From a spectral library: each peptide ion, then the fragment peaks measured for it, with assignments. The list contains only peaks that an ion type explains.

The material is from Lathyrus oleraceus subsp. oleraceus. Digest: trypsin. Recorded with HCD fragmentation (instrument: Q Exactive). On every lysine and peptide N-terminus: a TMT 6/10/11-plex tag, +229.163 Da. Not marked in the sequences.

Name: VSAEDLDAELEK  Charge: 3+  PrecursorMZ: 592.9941
(159.076, 9.6) [int(SA)]
(173.092, 4.6) [int(AE-CO)]
(187.071, 8.8) [int(DA)]
(201.087, 10.7) [int(AE)]
(201.123, 14.6) [int(DL-CO)]
(215.139, 6.9) [int(EL-CO)]
(227.066, 2.4) [int(ED-H2O)]
(229.118, 15.9) [int(DL)]
(230.170, 48.8) [tag ion]
(243.134, 2.6) [int(EL)]
(244.157, 3.0) [y2-H2O 2+]
(245.077, 3.8) [int(ED)]
(301.243, 11.8) [a1]
(316.114, 2.2) [int(AED)]
(329.238, 20.9) [b1]
(344.145, 3.3) [int(DLD)]
(376.275, 62.6) [y1]
(388.276, 2.0) [a2]
(398.259, 2.6) [b2-H2O]
(416.271, 14.1) [b2]
(459.313, 6.1) [a3]
(469.297, 3.8) [b3-H2O]
(487.308, 35.5) [b3]
(505.318, 68.7) [y2]
(588.354, 5.2) [a4]
(600.391, 1.8) [y3-H2O]
(616.351, 26.1) [b4]
(618.403, 29.5) [y3]
(713.367, 8.8) [b5-H2O]
(729.432, 3.0) [y4-H2O]
(731.377, 100.0) [b5]
(747.445, 7.8) [y4]
(818.482, 3.3) [y5]
(826.448, 2.2) [b6-H2O]
(844.457, 5.1) [b6]
(933.513, 1.8) [y6]
(959.488, 30.8) [b7]
(1030.527, 3.2) [b8]
(1159.569, 3.8) [b9]
Estimated probability: 99%